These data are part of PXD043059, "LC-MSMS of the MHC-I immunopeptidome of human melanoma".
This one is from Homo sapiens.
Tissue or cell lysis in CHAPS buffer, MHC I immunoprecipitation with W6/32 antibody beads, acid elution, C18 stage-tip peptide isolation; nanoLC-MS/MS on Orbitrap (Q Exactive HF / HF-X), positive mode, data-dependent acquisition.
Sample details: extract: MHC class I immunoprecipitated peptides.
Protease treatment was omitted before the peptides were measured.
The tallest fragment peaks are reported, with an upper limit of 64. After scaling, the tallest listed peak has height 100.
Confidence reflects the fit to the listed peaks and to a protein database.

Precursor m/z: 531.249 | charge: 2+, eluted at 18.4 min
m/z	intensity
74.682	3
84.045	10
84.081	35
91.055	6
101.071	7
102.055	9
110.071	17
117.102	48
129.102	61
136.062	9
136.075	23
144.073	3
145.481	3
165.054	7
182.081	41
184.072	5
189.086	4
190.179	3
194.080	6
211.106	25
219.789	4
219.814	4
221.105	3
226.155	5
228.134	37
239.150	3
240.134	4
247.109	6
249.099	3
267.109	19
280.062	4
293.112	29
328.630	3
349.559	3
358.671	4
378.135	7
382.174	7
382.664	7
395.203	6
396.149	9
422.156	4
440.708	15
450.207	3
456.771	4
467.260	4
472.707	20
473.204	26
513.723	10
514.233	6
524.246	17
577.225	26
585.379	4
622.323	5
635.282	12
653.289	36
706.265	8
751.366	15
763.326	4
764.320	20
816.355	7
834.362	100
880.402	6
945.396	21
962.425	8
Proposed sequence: VQKEHEEY
Estimated confidence: 99%
Mods: none
Intensity explained: 63%
Cleavages seen: 7 of 7
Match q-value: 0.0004
Measured neutral mass: 1060.483 Da
Order not shown by the fragments: none
Fragment ions:
74.682	3	?
84.045	10	imm(E-H2O)
84.081	35	imm(K-NH3)
91.055	6	?
101.071	7	imm(Q)
102.055	9	imm(E)
110.071	17	imm(H)
117.102	48	?
129.102	61	?
136.062	9	?
136.075	23	imm(Y)
144.073	3	?
145.481	3	?
165.054	7	?
182.081	41	y1
184.072	5	?
189.086	4	?
190.179	3	?
194.080	6	?
211.106	25	b2-NH3
219.789	4	?
219.814	4	?
221.105	3	?
226.155	5	?
228.134	37	b2
239.150	3	?
240.134	4	?
247.109	6	?
249.099	3	internal EH-H2O
267.109	19	internal EH
280.062	4	?
293.112	29	y2-H2O
328.630	3	?
349.559	3	?
358.671	4	?
378.135	7	?
382.174	7	?
382.664	7	?
395.203	6	internal KEH
396.149	9	internal EHE
422.156	4	y3-H2O
440.708	15	b7++
450.207	3	?
456.771	4	?
467.260	4	b4-H2O
472.707	20	y7-H2O++
473.204	26	y7-NH3++
513.723	10	?
514.233	6	?
524.246	17	internal KEHE
577.225	26	y4
585.379	4	?
622.323	5	b5
635.282	12	?
653.289	36	?
706.265	8	y5
751.366	15	b6
763.326	4	?
764.320	20	?
816.355	7	y6-H2O
834.362	100	y6
880.402	6	b7
945.396	21	y7-NH3
962.425	8	y7